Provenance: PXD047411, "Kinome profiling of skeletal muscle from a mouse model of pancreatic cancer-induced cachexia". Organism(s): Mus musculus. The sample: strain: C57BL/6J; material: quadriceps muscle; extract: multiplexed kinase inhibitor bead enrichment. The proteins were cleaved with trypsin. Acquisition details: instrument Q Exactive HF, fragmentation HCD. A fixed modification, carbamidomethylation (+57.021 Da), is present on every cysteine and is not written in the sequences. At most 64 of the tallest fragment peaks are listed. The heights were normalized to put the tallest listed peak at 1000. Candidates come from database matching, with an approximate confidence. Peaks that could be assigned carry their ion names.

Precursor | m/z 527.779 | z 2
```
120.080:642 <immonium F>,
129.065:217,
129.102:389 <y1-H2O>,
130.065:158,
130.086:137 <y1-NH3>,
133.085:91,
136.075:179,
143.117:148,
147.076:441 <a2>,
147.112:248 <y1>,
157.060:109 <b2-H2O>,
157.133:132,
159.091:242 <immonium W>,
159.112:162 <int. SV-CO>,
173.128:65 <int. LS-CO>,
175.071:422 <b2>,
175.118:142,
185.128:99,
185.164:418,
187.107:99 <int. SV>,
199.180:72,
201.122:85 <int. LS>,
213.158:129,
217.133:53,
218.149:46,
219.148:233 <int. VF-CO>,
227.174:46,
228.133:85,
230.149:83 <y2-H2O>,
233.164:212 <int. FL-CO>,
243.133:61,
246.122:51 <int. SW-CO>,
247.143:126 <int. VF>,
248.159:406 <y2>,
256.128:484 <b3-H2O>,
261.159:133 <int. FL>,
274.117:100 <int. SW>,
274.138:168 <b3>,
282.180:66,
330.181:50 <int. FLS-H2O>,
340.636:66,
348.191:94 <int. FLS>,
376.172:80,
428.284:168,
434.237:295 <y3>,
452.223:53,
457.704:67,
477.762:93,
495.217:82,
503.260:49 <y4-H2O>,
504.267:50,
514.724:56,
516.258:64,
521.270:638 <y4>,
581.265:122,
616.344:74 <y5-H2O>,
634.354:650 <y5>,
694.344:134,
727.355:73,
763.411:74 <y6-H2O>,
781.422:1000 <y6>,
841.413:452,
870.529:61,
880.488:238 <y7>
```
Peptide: SSVFLSWTK (firm, 99%)
PTMs: none; Elemental formula: C50H75N11O14; Theoretical neutral mass: 1053.5495 Da; Intensity explained: 69%; Cleavages seen: 7 of 8; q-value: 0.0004; Precursor neutral mass: 1053.543 Da; Residues the ladder does not order: none